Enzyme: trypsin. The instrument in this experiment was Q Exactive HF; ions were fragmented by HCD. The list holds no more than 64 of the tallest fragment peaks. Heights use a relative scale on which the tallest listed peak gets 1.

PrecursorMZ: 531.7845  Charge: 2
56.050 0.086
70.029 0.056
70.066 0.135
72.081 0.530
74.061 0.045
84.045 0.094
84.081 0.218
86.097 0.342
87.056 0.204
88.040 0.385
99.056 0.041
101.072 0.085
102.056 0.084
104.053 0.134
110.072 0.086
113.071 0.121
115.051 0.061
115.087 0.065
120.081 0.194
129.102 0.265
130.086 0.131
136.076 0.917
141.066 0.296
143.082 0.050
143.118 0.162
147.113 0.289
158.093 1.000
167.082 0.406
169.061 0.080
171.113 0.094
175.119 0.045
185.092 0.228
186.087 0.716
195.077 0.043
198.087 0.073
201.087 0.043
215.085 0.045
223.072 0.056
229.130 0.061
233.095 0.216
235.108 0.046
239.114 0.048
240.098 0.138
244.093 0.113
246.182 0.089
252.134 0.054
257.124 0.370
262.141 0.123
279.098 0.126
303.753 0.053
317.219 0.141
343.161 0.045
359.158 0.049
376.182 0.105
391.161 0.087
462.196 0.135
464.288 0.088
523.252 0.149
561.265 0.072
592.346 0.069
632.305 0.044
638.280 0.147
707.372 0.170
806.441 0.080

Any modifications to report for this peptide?
No, there is none to report.

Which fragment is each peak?
147.113 [y1] | 246.182 [y2] | 317.219 [y3] | 464.288 [y4] | 592.346 [y5] | 707.372 [y6] | 806.441 [y7] | 186.087 [b2] | 257.124 [b3] | 129.102 [y1-H2O] | 130.086 [y1-NH3] | 169.061 [b2-NH3] | 239.114 [b3-H2O] | 240.098 [b3-NH3] | 87.056 [a1] | 158.093 [a2] | 229.130 [a3] | 115.087 [internal AA-CO] | 143.082 [internal AA] | 143.118 [internal AV-CO] | 171.113 [internal AV] | 244.093 [internal DQ] | 343.161 [internal VDQ] | 391.161 [internal DQF] | 462.196 [internal DQFA] | 72.081 [Imm-V] | 84.045 [Imm-Q-NH3] | 84.081 [Imm-K-NH3] | 88.040 [Imm-D] | 101.072 [Imm-Q] | 120.081 [Imm-F]

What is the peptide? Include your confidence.
* NAAVDQFAVK [very strong]

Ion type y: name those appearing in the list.
y1, y2, y3, y4, y5, y6 and y7.